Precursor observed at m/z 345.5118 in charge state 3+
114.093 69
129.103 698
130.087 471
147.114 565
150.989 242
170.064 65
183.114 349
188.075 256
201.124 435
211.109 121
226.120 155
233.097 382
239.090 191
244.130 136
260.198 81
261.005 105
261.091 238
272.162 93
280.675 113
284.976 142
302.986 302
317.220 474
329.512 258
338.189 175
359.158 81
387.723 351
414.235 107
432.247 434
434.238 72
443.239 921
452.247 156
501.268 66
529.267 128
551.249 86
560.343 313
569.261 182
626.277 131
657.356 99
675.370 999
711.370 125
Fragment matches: 675.370 y6, 443.239 y8-H2O++, 129.103 y1-H2O, 147.114 y1, 317.220 y3, 130.087 y1-NH3, 432.247 y4, 233.097 a2, 387.723 y7++, 560.343 y5, 261.091 b2, 338.189 y6++, 452.247 y8++, 244.130 internal DK, 280.675 y5++, 414.235 y4-H2O, 657.356 y6-H2O, 272.162 y5-NH3++, 260.198 y2, 359.158 internal DKN[Deamidated]
Proposed peptide: MEVDKN[Deamidated]GLK 99%
Formula: C43H75N11O16S
Mass error: +2.1 ppm
Cleavages seen: 8 of 8
Taxon: Homo sapiens

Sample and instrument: The biological material was derived from Homo sapiens. Proteins were cut into peptides with trypsin. MS2 fragmentation method: HCD.